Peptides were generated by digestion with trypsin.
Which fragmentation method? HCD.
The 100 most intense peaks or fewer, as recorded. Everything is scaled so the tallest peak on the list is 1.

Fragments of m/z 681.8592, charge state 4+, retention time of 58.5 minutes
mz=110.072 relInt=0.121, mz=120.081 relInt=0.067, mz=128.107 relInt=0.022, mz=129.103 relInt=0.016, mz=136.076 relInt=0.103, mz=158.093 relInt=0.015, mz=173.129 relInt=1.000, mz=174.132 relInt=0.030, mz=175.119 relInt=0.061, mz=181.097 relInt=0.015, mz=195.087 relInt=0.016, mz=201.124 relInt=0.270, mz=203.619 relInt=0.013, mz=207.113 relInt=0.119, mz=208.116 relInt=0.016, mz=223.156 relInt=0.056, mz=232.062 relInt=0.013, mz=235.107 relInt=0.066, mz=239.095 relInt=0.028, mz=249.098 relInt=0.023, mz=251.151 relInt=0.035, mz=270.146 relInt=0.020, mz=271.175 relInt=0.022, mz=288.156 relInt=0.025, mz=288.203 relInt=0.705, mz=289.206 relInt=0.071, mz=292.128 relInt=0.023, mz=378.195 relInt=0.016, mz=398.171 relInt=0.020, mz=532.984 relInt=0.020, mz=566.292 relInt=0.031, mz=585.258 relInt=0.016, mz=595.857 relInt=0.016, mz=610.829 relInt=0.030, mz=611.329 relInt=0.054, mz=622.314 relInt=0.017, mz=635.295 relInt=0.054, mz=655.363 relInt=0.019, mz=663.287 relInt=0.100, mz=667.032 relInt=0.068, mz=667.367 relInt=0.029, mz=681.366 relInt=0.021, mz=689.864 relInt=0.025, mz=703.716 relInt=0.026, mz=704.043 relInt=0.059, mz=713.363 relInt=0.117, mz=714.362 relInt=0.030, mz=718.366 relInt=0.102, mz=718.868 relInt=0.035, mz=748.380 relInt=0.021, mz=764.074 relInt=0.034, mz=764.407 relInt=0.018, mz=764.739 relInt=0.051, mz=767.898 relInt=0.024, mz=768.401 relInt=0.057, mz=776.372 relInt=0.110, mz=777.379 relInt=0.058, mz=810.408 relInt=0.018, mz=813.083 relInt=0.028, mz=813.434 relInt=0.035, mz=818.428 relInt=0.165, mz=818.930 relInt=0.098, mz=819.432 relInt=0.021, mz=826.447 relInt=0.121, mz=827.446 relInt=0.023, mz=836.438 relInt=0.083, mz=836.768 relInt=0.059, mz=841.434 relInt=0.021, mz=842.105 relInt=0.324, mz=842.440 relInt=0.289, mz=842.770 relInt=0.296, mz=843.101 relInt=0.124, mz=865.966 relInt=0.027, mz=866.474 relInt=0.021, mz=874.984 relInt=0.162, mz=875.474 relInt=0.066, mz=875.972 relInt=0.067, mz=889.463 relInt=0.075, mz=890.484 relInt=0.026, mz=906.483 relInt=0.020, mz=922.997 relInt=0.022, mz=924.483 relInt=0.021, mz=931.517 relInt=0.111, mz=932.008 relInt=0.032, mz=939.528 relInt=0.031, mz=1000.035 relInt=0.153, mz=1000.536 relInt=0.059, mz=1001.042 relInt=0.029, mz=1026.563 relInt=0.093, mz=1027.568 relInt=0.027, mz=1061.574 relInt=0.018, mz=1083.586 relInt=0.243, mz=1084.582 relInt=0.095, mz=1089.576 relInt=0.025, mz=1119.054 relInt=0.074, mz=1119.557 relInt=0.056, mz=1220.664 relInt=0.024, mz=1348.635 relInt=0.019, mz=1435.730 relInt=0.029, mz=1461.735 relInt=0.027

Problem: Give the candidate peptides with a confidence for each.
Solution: SLSFYQHIITVGTGHGSLLFYDIR, near certain

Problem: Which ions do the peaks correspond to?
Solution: 175.119 -> y1, 288.203 -> y2, 566.292 -> y4, 713.363 -> y5, 826.447 -> y6, 939.528 -> y7, 1026.563 -> y8, 1083.586 -> y9, 1220.664 -> y10, 610.829 -> y10^2, 689.864 -> y12^2, 1435.730 -> y13, 718.366 -> y13^2, 767.898 -> y14^2, 818.428 -> y15^2, 874.984 -> y16^2, 931.517 -> y17^2, 1000.035 -> y18^2, 667.032 -> y18^3, 764.074 -> y20^3, 842.105 -> y22^3, 201.124 -> b2, 288.156 -> b3, 1089.576 -> b9, 813.083 -> b22^3, 158.093 -> y1-NH3, 271.175 -> y2-NH3, 865.966 -> y16-H2O^2, 922.997 -> y17-NH3^2, 270.146 -> b3-H2O, 841.434 -> b16-NH3^2, 173.129 -> a2, 1061.574 -> a9, 195.087 -> internal GH, 207.113 -> internal SF-CO, 223.156 -> internal HI-CO, 235.107 -> internal SF, 251.151 -> internal HI, 292.128 -> internal YQ, 398.171 -> internal SFY, 110.072 -> imm(H), 120.081 -> imm(F), 136.076 -> imm(Y), 174.132 -> a2 M+1, 208.116 -> internal SF-CO M+1, 289.206 -> y2 M+1, 667.367 -> y18^3 M+1, 714.362 -> y5 M+1, 718.868 -> y13^2 M+1, 764.407 -> y20^3 M+1, 818.930 -> y15^2 M+1, 819.432 -> y15^2 M+2, 827.446 -> y6 M+1, 842.440 -> y22^3 M+1, 842.770 -> y22^3 M+2, 843.101 -> y22^3 M+3, 866.474 -> y16-H2O^2 M+1, 1000.536 -> y18^2 M+1, 1001.042 -> y18^2 M+2, 1027.568 -> y8 M+1, 1084.582 -> y9 M+1

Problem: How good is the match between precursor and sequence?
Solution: theoretical_mz=681.8591; error=+0.2 ppm.

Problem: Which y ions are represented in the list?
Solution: y1, y2, y4, y5, y6, y7, y8, y9, y10, y12, y13, y14, y15, y16, y17, y18, y20 and y22.

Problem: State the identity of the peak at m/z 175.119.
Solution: The identity of the m/z 175.119 peak is y1: the last residue (R), charge 1+.

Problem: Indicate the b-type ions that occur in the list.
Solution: b2, b3, b9 and b22.